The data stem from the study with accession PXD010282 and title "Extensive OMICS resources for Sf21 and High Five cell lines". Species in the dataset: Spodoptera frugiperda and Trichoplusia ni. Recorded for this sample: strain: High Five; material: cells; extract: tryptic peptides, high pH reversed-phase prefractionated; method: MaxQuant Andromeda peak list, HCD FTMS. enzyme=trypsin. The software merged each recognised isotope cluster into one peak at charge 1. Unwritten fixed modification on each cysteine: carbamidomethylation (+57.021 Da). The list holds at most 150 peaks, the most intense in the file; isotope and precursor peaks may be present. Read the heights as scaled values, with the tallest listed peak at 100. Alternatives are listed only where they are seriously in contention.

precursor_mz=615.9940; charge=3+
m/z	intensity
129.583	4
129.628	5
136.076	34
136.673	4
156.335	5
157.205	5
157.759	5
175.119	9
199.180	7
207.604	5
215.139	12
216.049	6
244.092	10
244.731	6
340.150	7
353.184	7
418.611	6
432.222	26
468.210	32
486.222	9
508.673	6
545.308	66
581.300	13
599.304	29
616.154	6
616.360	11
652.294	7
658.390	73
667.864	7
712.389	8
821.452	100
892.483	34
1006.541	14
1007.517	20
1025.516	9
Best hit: EIQDLLQNAYLLQER - very strong, 99%
Molecular formula: C81H132N22O27
Theoretical neutral mass: 1844.9632 Da
Mass error: -1.7 ppm
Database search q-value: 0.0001
Protein: Mitoguardin (LOC113493252, A0A7E5VF37)
Position in protein: 175-189
Organism: Trichoplusia ni
Peak annotations: 821.452: y6 | 658.390: y5 | 545.308: y4 | 136.076: immonium Y | 892.483: y7 | 468.210: b4-H2O | 599.304: b5 | 432.222: y3 | 1007.517: b9-H2O | 1006.541: y8 | 581.300: b5-H2O | 215.139: a2 | 244.092: internal QD | 1025.516: b9 | 175.119: y1 | 486.222: b4 | 712.389: b6 | 353.184: b3-H2O | 207.604: y3-H2O++